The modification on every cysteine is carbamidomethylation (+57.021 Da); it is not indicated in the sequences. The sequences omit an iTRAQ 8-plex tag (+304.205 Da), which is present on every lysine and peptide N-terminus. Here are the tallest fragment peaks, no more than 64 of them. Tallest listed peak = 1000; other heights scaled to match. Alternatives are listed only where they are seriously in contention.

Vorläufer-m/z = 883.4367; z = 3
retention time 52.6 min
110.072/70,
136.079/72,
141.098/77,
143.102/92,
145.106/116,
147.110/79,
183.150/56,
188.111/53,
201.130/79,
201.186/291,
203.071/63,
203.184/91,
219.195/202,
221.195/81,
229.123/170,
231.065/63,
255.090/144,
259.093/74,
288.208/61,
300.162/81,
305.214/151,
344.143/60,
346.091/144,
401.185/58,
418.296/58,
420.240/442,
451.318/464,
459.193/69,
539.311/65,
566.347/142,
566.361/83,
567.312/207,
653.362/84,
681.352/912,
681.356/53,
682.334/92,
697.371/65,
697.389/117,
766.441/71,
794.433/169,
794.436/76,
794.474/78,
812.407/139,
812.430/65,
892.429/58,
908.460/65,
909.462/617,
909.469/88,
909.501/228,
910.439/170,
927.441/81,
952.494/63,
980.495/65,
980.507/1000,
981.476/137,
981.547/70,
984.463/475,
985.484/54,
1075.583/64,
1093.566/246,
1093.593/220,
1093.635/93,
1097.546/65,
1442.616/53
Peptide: DFNIDALLDDDLGDDMDK, confident
Modifications: only the fixed ones; Formula: C99[13C]14H178N26[15N]2O42S; Precursor mass error: +3.7 ppm; Intensity explained: 49%; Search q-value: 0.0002; Species: Arachis hypogaea; Stretches of unproven order: none
Ion assignments: 305.214 (intact tag), 344.143 (int LDD), 346.091 (int DDD), 420.240 (b1), 451.318 (y1), 539.311 (a2), 566.347 (y2), 567.312 (b2), 653.362 (a3), 681.352 (b3), 697.389 (y3), 766.441 (a4), 794.436 (b4), 812.407 (y4), 892.429 (b5-NH3), 909.462 (b5), 927.441 (y5), 980.495 (b6), 984.463 (y6), 1075.583 (b7-H2O), 1093.593 (b7), 1097.546 (y7), 1442.616 (y10)

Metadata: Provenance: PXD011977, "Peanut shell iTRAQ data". Source organism: Arachis hypogaea. Sample details: run type: fraction series; material: shell; extract: high-pH reversed-phase peptide fraction; itraq channels: mixed treatment conditions. The proteins had been digested by trypsin. The instrument was TripleTOF 5600.